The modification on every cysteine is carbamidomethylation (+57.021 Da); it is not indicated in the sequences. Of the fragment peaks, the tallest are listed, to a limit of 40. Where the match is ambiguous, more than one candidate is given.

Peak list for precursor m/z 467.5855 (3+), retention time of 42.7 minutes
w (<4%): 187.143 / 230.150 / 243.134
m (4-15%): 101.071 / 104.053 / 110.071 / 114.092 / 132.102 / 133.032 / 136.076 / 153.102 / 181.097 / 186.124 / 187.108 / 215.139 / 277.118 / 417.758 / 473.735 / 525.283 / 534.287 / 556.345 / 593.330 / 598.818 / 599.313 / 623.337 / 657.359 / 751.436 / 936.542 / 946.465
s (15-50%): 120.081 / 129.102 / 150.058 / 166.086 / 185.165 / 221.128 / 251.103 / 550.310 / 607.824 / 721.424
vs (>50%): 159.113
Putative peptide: SVDYGKKSKLEF
Confidence: confident, 99%
Elemental formula: C64H101N15O20
Monoisotopic mass: 1399.7347 Da
Precursor mass error: -0.0 ppm
Neutral mass: 1399.735 Da
Peak identities: immonium F 120.081, immonium Y 136.076, a_2 159.113, y_1 166.086, internal GK 186.124, b_2 187.108, internal LE-CO 215.139, internal LE 243.134, y_2-H2O 277.118, y_9^2+ 550.310, y_10-H2O^2+ 598.818, y_10-NH3^2+ 599.313, y_10^2+ 607.824, y_5 623.337, y_11^2+ 657.359, y_6 751.436, y_8 936.542

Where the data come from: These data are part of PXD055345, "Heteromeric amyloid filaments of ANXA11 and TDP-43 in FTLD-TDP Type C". Organism(s): Homo sapiens. The sample: material: prefrontal cortex, sarkosyl-insoluble filament extract; clinical group: FTLD-TDP type C; extract: sarkosyl-insoluble, chymotrypsin digest; fraction: 4. Peptides were produced with chymotrypsin as the protease. The mass spectrometer used was Q Exactive Plus, with HCD as the fragmentation method.